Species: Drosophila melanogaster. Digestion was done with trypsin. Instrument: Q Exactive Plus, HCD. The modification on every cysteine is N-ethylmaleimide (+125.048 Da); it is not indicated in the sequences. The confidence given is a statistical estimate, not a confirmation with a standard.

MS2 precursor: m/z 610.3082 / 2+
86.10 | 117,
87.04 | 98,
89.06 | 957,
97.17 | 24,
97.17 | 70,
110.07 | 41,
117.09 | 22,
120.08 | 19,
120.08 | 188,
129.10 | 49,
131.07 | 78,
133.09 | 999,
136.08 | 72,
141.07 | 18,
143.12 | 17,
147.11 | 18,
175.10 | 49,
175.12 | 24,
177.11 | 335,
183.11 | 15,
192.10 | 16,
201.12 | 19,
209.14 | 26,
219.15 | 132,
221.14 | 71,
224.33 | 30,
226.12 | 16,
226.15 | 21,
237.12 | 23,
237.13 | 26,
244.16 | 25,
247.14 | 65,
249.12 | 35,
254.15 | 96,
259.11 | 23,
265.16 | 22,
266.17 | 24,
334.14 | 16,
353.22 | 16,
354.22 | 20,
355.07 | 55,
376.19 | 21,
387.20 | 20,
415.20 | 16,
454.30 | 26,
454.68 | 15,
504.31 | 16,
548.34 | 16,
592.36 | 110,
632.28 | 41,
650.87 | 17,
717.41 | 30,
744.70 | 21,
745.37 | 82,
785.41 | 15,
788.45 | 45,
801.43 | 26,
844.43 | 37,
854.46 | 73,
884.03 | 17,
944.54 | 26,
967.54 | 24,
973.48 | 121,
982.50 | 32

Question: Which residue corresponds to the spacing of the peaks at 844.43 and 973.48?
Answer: The step is 129.05; glutamate (E) has residue mass 129.04 and matches it.

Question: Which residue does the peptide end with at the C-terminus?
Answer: R = arginine.

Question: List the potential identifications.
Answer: FVEVLTCQR
Confidence: secure, 98%
Other possibilities: nothing close

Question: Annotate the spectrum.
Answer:
immonium F	120.08
a2	219.15
y7	973.48
immonium L/I	86.10
y5	745.37
b2	247.14
y4	632.28
y6	844.43
y1	175.12
b3	376.19
Likely also present: EFGVAGIGTIEK (2+, m/z 610.83): y1 147.11, b3 334.14, y7 717.41, y8 788.45, y10 944.54